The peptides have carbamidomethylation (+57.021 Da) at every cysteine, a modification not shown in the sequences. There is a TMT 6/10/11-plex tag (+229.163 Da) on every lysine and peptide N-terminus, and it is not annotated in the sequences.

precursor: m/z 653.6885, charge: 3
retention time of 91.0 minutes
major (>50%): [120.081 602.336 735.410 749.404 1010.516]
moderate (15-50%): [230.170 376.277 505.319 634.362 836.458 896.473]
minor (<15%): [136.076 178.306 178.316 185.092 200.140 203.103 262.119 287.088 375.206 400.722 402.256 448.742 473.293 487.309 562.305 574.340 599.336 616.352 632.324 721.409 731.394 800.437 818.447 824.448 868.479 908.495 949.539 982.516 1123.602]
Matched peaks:
  120.081 Imm-F
  185.092 int(TT-H2O)
  203.103 int(TT)
  230.170 tag ion
  262.119 int(FN)
  375.206 int(FNL)
  376.277 y(1)
  402.256 b(2)
  473.293 b(3)
  487.309 y(2)-H2O
  505.319 y(2)
  574.340 a(4)
  602.336 b(4)
  616.352 y(3)-H2O
  634.362 y(3)
  721.409 a(5)
  731.394 b(5)-H2O
  735.410 y(4)
  749.404 b(5)
  818.447 y(5)-H2O
  836.458 y(5)
  868.479 a(6)
  896.473 b(6)
  949.539 y(6)
  982.516 a(7)
  1010.516 b(7)
  1123.602 b(8)
Top hit: TAAEFFNLTTEEK [secure, 99%]
Modified residues: only the fixed ones | Precursor error: +1.7 ppm | Cleavages seen: 11 of 12 | Measured neutral mass: 1958.044 Da | Order not shown by the fragments: T1-A2

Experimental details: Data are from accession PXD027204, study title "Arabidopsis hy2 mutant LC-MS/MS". Source species: Arabidopsis thaliana. The sample: strain: Col-4; material: seedlings; genotype: wild type; medium: half-strength Murashige and Skoog, 1% sucrose, agar; fraction: 5. Digestion protease: trypsin. Acquired on Orbitrap Fusion Lumos with HCD.